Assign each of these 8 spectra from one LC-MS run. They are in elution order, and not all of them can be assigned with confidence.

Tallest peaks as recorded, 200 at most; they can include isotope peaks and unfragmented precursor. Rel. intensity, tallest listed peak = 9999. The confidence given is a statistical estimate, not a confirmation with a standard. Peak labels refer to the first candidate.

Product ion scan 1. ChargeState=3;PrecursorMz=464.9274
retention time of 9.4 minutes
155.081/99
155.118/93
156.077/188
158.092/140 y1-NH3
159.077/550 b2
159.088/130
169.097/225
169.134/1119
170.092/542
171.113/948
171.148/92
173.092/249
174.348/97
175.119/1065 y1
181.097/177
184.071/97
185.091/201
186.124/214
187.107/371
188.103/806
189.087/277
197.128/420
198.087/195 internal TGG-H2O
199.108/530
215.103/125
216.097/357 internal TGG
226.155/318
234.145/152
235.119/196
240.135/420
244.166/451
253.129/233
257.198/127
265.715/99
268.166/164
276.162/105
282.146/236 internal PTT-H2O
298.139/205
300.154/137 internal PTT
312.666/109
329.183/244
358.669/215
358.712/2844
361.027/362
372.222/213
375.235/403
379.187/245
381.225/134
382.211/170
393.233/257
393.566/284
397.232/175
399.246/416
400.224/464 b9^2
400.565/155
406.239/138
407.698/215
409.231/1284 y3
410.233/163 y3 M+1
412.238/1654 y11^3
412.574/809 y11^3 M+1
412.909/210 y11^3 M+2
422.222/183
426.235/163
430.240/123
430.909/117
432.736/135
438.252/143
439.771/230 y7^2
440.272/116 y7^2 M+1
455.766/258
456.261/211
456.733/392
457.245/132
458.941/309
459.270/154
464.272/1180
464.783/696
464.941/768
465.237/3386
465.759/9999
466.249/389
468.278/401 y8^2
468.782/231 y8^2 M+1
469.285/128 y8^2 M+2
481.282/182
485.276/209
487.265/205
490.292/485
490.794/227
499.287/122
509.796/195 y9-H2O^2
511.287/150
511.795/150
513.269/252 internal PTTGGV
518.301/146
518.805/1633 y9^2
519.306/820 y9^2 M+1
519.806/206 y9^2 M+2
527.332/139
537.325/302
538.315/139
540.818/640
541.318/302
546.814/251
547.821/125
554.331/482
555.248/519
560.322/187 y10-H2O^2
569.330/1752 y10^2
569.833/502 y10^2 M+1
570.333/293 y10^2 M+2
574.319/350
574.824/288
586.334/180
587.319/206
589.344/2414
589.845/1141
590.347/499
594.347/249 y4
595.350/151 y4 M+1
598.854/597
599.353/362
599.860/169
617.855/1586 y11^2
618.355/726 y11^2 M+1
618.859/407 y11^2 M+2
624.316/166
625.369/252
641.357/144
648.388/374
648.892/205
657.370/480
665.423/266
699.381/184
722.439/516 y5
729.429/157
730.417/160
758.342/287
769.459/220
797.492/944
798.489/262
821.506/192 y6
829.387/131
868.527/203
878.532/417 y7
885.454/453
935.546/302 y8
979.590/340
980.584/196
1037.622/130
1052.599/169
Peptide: SAPTTGGVKK(cam)PHR
Assignment confidence: 35%
Alternatives: SAPTTGGVK(cam)KPHR (confidence 35%)

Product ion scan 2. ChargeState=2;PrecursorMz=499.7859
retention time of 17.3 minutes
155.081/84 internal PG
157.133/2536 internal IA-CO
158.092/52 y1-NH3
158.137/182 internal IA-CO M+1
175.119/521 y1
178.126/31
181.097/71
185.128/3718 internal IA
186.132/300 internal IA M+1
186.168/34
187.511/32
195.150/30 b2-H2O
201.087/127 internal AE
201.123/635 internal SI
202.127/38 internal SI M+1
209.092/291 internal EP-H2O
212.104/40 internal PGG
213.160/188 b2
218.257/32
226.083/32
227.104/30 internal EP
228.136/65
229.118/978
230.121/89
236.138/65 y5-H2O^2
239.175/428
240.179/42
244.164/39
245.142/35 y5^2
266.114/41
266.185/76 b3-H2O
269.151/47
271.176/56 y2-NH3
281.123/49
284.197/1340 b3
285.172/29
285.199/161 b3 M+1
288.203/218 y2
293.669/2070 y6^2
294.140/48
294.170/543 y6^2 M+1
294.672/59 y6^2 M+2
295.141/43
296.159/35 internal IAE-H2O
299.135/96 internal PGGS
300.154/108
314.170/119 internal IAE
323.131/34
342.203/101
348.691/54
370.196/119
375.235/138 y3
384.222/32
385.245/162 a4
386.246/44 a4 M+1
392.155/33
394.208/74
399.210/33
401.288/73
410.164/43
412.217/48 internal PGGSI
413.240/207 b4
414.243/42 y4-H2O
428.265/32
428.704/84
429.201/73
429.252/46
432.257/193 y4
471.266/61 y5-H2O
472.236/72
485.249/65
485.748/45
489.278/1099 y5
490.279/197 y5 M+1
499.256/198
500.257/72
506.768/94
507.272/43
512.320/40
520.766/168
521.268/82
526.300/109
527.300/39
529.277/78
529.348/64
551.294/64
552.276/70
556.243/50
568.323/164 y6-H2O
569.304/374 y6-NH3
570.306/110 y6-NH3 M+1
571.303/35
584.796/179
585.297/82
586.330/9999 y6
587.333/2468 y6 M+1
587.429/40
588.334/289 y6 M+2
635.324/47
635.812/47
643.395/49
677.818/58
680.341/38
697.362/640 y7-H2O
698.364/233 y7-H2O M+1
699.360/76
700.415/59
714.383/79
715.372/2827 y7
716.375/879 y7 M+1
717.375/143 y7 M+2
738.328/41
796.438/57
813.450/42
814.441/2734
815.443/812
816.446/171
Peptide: VIAEPGGSIR
Assignment confidence: 99%
Formula: C43H75N13O14
Precursor error: +1.6 ppm
Intensity explained: 79%
Bonds covered: 8 of 9

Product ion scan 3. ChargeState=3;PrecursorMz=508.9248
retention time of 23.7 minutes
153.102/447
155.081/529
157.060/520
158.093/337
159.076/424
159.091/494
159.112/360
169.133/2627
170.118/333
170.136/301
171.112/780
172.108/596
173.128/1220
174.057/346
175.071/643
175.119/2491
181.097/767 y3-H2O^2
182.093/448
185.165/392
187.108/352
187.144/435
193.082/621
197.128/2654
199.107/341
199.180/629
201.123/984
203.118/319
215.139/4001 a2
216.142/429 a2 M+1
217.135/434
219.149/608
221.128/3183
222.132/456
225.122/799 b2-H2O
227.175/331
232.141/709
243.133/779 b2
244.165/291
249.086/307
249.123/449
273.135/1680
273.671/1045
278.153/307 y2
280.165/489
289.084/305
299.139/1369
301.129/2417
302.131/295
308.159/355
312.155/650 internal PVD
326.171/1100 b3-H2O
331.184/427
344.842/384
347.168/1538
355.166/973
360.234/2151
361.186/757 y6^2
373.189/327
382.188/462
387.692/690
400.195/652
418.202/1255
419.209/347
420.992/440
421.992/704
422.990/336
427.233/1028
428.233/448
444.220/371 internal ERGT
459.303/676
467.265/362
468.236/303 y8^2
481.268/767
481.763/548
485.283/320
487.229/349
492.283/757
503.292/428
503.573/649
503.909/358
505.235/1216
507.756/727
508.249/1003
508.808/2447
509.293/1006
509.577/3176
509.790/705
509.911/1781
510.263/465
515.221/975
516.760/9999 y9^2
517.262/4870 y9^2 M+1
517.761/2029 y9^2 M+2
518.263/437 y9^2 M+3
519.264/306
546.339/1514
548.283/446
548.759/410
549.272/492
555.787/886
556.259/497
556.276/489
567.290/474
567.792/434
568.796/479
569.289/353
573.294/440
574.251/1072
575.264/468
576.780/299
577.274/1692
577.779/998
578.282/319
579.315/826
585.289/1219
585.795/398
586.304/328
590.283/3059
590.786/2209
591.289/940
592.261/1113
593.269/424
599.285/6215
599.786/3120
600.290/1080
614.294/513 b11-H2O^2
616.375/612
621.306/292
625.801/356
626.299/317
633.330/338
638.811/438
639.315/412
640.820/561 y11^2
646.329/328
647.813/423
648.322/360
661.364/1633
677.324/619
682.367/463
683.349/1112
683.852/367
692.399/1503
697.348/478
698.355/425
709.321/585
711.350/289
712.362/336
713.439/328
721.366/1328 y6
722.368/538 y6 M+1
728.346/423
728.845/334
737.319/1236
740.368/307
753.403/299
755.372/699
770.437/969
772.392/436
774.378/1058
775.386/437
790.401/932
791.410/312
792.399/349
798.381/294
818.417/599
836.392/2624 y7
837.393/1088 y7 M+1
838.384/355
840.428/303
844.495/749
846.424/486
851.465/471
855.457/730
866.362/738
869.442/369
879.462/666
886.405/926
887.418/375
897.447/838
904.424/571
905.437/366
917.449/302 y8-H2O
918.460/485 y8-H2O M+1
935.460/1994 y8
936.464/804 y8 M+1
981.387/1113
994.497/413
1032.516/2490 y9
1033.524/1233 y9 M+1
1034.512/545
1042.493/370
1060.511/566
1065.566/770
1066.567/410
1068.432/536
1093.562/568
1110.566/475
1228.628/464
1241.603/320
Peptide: ELTFPVDERGTMK picked at isotope +2
Assignment confidence: 99%
Formula: C66H107N17O22S
Intensity explained: 24%
Bonds covered: 6 of 12

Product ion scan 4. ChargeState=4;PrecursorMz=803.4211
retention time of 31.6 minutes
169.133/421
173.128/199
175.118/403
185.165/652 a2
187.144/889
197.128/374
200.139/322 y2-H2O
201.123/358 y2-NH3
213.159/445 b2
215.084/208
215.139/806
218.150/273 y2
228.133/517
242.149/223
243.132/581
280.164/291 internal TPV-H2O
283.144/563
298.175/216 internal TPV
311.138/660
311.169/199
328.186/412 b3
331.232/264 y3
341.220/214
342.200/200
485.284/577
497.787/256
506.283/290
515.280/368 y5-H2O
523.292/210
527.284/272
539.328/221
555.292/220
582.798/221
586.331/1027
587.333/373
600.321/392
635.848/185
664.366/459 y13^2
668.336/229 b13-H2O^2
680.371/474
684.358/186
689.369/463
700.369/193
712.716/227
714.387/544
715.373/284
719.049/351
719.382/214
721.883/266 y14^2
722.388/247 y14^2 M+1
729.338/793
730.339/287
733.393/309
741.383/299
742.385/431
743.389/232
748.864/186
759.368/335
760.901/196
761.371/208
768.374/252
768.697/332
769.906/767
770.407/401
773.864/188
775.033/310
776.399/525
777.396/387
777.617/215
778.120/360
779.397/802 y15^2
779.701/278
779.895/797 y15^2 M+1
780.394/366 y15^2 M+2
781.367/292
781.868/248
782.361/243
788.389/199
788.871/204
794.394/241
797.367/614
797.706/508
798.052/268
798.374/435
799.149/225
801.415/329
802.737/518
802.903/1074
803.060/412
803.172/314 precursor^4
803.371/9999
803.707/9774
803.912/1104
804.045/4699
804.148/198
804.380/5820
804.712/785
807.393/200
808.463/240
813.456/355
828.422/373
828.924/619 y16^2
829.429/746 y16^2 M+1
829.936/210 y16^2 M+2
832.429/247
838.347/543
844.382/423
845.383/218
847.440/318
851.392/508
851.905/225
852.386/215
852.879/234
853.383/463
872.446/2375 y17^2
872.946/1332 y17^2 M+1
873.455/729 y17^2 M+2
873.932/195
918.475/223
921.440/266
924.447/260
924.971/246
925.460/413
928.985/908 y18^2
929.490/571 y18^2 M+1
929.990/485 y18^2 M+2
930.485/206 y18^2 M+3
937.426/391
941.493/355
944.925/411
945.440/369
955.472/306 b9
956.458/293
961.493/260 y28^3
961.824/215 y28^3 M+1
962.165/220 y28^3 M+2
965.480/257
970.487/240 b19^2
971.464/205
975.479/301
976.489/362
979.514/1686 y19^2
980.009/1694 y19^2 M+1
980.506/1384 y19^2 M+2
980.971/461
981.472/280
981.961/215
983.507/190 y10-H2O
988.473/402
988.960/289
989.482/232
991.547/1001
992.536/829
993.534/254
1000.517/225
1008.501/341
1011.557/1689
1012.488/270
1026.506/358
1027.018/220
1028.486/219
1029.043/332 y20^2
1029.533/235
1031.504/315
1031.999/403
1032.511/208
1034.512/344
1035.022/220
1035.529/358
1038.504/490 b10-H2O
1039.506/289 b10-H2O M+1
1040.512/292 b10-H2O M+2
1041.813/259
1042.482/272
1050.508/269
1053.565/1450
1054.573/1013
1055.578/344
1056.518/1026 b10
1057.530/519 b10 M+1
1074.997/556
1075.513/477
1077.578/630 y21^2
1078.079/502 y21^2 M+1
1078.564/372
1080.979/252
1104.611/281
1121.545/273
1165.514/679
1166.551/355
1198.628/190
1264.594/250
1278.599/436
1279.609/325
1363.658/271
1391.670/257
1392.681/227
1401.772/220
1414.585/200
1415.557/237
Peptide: IVDPKTGDETPVTISVDDGIRPNASVSDLAK picked at isotope +1
Assignment confidence: 90%
Formula: C137H229N37O51
Intensity explained: 23%
Bonds covered: 15 of 30

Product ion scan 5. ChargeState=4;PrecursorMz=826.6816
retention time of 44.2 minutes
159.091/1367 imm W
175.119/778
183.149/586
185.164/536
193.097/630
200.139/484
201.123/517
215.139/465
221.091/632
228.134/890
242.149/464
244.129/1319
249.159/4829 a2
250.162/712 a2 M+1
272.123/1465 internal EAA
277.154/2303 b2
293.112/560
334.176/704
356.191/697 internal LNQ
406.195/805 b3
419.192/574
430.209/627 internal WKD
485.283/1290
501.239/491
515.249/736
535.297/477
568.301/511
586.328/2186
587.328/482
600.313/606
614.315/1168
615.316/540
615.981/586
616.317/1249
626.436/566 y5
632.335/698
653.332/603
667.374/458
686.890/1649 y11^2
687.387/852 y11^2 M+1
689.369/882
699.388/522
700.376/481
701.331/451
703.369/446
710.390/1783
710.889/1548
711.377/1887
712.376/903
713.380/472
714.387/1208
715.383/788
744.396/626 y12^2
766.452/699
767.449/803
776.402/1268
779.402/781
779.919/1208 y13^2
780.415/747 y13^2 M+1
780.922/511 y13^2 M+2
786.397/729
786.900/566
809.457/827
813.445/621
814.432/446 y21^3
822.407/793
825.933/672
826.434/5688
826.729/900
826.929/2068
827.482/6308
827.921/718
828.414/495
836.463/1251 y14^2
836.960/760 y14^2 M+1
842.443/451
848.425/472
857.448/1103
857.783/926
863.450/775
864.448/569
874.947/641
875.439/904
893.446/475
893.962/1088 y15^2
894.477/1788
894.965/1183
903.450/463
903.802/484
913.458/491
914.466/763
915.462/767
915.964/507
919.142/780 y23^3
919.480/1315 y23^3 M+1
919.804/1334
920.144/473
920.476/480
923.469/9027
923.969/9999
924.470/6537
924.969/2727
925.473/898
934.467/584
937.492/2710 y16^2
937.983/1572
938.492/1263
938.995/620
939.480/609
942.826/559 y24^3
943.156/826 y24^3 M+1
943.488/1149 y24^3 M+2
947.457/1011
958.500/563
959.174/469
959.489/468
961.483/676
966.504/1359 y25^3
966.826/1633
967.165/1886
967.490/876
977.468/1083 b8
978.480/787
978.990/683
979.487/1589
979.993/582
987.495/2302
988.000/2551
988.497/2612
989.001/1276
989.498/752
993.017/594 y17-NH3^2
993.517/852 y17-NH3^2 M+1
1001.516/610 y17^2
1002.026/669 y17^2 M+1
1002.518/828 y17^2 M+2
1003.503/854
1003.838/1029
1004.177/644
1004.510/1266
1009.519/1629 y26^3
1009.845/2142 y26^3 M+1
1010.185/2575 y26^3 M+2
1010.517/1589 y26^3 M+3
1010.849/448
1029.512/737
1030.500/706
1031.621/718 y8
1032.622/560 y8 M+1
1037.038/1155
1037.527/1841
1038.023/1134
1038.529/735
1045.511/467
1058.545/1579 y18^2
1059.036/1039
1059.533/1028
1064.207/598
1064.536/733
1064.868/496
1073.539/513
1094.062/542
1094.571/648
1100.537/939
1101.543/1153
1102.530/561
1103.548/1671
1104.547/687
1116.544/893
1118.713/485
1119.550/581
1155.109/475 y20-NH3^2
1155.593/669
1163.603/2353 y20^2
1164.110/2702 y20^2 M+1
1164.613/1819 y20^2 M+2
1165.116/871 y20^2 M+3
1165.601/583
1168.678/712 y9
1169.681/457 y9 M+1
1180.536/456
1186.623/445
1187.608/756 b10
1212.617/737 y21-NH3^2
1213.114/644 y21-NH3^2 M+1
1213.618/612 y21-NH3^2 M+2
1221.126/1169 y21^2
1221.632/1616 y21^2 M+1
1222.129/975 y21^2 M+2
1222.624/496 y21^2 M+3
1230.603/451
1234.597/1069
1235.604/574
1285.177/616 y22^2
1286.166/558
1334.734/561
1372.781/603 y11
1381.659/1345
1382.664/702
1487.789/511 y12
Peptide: LYEAAWKDPLNQSDIADGFHEYIRPLLK picked at isotope +1
Assignment confidence: 99%
Formula: C153H228N38O44
Intensity explained: 29%
Bonds covered: 18 of 27

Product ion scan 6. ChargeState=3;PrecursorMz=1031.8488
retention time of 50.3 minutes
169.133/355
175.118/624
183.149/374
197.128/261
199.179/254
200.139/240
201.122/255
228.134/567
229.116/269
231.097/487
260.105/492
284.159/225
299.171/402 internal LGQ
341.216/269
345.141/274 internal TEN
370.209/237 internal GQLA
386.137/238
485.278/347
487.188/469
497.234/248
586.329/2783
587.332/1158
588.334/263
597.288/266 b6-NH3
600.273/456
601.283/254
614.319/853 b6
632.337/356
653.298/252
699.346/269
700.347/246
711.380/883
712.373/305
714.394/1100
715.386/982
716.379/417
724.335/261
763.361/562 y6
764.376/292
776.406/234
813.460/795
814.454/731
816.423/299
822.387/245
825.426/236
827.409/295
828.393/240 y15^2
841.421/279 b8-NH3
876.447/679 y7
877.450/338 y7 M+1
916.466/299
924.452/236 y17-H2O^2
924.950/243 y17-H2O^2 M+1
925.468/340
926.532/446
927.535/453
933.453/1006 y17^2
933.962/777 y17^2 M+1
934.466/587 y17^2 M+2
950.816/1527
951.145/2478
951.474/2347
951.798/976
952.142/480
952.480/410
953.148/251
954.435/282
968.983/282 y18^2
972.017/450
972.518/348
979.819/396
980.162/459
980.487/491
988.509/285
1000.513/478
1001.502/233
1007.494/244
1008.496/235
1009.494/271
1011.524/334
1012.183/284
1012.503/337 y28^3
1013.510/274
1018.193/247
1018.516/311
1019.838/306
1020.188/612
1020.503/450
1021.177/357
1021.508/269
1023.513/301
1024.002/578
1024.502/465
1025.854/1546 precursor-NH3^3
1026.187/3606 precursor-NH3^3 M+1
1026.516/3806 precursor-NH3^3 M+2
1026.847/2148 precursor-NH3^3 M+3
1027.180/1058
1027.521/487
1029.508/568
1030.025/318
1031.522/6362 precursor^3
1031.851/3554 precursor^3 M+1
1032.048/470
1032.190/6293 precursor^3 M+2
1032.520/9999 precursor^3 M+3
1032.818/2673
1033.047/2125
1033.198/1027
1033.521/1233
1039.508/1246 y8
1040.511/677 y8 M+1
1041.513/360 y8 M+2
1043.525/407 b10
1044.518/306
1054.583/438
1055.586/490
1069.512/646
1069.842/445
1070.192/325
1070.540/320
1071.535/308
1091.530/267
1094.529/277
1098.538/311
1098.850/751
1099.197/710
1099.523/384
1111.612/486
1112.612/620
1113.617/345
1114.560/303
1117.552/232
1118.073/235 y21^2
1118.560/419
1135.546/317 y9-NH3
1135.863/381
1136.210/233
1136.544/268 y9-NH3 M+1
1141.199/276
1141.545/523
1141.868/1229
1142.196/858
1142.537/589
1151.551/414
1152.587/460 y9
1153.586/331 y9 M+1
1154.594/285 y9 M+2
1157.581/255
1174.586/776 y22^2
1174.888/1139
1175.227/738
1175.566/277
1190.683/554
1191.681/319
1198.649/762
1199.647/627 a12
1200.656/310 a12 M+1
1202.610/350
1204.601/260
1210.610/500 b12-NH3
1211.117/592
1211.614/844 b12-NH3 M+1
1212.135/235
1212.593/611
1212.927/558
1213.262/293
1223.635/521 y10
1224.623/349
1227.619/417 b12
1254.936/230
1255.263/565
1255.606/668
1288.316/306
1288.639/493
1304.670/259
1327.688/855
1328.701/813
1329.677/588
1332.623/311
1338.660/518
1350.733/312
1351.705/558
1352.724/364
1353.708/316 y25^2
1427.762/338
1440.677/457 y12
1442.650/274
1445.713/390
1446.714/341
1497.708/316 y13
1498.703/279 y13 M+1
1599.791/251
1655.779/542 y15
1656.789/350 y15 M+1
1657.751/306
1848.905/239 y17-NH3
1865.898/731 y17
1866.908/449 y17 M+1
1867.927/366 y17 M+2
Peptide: GVTENIMLGQLAPIGTGGC(cam)ALYLNEEMLK picked at isotope +1
Assignment confidence: 90%
Alternatives: GVTENIMLGQ(deam)LAPIGTGGC(cam)ALYLNEEMLK (confidence 5%)
Formula: C134H222N34O43S3
Intensity explained: 43%
Bonds covered: 16 of 28

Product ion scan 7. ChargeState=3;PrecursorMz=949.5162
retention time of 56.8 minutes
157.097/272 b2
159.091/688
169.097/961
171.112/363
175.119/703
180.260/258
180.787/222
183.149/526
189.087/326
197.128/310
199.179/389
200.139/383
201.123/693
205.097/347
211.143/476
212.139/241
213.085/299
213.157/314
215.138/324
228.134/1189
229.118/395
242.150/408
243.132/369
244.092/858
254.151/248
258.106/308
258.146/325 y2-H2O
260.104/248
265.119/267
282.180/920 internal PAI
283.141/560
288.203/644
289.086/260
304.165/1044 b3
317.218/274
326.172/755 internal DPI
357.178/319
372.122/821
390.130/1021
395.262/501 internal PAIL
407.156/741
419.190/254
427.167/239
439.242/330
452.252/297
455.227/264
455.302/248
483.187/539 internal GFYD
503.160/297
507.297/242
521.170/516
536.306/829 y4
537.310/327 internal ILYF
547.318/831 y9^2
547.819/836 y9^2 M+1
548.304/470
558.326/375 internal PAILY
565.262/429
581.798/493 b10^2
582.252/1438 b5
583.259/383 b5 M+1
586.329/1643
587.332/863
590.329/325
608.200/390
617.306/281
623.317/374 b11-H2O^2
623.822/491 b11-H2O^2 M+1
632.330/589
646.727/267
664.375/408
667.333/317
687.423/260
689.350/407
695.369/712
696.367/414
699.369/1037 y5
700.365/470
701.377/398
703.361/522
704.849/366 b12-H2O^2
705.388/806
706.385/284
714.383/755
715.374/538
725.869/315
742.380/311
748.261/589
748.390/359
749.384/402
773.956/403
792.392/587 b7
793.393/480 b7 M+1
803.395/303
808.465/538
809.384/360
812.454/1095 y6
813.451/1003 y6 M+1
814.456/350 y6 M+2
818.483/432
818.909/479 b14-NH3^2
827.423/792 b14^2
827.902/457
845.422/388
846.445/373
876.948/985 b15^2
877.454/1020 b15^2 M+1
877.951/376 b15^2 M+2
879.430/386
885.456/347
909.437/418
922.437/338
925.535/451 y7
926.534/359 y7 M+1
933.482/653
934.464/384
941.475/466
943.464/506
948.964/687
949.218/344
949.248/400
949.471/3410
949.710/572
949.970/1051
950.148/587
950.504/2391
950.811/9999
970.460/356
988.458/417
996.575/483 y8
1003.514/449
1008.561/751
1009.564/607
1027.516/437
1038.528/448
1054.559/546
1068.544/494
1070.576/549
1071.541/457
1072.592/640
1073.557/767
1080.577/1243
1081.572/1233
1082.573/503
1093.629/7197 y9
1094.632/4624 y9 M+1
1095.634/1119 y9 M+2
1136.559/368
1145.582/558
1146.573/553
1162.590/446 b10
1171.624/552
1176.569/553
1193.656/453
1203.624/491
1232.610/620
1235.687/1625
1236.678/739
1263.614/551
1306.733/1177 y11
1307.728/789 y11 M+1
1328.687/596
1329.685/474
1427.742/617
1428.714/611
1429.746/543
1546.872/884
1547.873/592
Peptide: VGFYDPIKNQTYLNVPAILYFLEK picked at isotope +1
Assignment confidence: 99%
Formula: C138H205N29O36
Intensity explained: 31%
Bonds covered: 13 of 23
Source protein: Small ribosomal subunit protein bS16c (rps16, Q3C1G1)

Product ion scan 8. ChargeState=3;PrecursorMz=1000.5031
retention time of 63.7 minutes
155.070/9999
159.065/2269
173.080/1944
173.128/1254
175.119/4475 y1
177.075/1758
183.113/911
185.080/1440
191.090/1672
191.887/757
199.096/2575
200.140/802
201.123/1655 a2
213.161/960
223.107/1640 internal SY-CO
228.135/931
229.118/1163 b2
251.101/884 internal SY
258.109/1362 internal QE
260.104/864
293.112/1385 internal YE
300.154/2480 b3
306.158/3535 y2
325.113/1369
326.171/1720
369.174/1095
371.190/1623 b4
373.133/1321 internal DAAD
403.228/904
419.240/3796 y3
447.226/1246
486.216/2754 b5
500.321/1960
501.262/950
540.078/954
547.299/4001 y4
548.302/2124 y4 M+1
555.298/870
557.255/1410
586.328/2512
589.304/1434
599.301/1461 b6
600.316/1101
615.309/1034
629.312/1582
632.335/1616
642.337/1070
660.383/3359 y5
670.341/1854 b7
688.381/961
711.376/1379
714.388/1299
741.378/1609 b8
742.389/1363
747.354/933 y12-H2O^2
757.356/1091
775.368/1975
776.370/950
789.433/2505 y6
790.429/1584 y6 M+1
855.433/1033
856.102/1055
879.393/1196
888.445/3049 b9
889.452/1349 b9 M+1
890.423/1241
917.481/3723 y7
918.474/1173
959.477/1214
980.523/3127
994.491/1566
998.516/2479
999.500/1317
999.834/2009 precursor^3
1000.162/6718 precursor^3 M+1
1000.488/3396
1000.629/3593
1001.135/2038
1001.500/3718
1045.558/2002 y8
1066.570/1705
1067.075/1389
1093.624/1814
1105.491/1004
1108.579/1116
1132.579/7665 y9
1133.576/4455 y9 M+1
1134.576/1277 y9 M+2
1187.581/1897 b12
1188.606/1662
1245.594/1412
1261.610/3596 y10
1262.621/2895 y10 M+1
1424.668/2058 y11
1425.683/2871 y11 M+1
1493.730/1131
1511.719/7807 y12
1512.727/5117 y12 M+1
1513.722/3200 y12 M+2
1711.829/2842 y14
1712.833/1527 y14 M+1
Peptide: IDAADLAAFLADVTVSYESQQEIQLMR picked at isotope +2
Assignment confidence: 99%
Formula: C131H209N33O45S
Intensity explained: 53%
Bonds covered: 22 of 26

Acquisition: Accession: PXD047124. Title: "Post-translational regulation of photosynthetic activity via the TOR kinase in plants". Organism of origin: Nicotiana benthamiana. Recorded for this sample: material: leaf; treatment: vehicle (DMSO). Proteins were subjected to digestion with trypsin. Acquisition details: instrument Q Exactive, fragmentation HCD.